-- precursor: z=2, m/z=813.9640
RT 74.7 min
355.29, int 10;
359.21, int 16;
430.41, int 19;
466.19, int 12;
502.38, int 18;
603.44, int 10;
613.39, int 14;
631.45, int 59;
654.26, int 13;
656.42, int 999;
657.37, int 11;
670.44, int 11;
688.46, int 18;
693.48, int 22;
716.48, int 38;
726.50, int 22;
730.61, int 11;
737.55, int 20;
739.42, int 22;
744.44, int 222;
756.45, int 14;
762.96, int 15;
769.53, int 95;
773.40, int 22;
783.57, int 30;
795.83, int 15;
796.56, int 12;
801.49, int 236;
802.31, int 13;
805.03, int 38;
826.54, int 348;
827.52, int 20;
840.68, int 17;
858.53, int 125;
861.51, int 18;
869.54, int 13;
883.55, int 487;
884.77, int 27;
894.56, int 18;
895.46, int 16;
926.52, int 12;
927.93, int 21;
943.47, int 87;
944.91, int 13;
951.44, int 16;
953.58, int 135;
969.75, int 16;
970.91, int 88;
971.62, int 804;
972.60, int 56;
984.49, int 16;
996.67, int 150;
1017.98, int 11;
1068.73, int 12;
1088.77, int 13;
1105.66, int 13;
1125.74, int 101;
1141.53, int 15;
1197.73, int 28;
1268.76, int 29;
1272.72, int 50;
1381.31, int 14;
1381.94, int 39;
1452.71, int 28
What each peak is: y6 = 656.42, y7 = 769.53, y8 = 826.54, y9 = 883.55, y10 = 996.67, y11 = 1125.74, y12 = 1272.72, y13++ = 693.48, b6 = 631.45, b7 = 744.44, b8 = 801.49, b9 = 858.53, b10 = 971.62, b12 = 1197.73, b13 = 1268.76, b14 = 1381.94, b7-H2O = 726.50, b8-H2O = 783.57, b10-H2O = 953.58, a7 = 716.48, precursor-H2O++ = 805.03, y6 isotope = 657.37, b8 isotope = 802.31, y8 isotope = 827.52, b10 isotope = 972.60
Proposed sequence: GAILFELGGIPEALAR 0.99
Molecular formula: C75H123N19O21
Intensity explained: 85%
Observed mass: 1625.913 Da

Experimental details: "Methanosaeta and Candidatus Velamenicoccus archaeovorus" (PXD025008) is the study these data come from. The digest was prepared with trypsin. Run on LTQ Orbitrap Velos, fragmented with CID. Fragment m/z values are accurate only to about 0.5.